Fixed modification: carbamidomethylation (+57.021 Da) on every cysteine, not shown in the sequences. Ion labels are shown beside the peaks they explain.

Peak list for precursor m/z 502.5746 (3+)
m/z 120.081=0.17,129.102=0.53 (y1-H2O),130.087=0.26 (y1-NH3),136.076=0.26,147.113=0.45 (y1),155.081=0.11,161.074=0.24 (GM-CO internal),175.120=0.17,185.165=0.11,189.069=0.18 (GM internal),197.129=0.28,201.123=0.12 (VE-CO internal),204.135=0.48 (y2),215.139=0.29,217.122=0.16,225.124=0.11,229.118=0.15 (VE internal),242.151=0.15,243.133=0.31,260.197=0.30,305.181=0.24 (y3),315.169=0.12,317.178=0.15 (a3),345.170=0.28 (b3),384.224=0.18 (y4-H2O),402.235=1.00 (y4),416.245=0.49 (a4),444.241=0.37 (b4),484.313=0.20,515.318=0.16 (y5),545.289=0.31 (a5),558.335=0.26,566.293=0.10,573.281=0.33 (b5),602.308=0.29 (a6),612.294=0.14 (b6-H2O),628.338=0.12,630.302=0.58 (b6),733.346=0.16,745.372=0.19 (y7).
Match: RGMVEGMDDLPTGK (prob. 0.99)
Modifications: none | Theoretical neutral mass: 1504.7014 Da | Precursor error: +0.4 ppm | Protein: Elongation factor G (fusA, B4EYV7) | Residues: 638-651 | Observed mass: 1504.702 Da

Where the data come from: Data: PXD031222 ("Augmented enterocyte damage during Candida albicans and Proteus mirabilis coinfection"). Species in the dataset: Candida albicans and Proteus mirabilis HI4320. Recorded for this sample: strain: HI4320; medium: KBM cell culture medium; treatment: none (unconditioned medium); time: 5 h. The digesting enzyme was trypsin. Data acquired on Q Exactive HF.